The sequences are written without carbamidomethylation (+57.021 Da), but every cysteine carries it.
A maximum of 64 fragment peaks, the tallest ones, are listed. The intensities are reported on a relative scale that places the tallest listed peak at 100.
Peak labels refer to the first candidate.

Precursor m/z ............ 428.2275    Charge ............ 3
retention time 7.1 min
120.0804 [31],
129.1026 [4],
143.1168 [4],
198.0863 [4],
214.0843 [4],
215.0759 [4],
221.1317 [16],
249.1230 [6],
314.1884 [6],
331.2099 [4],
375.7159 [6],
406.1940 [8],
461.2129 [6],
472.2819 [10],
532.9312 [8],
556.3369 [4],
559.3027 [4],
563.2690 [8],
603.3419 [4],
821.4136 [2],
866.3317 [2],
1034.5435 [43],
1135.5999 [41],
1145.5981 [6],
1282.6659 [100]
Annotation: y4 (472.2819), y7 +PHD (821.4136), y9 +GR (1034.5435), y10 +T (1135.5999), b2 +FT (249.1230), b5 +GRP (559.3027), b7(2+) +HD (406.1940), a2 (221.1317), parent (1282.6659), immonium F (120.0804)
Leading candidate: FTGRPHDLSPR
Est. probability: 95%
Modified residues: none | Elemental formula: C56H87N19O16 | Monoisotopic mass: 1281.6578 Da | Precursor error: +2.2 ppm | Matched intensity: 78% | Bonds covered: 5 of 10 | Neutral mass: 1281.661 Da | Residues the ladder does not order: G3-R4, H6-D7, L8-R11

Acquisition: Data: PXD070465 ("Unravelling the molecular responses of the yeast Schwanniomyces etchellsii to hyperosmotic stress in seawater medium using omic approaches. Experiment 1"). Sample conditions: organism: Schwanniomyces etchellsii; strain: CECT 11406; material: yeast cells. Protein digestion was performed with trypsin. Acquired on TripleTOF 6600+.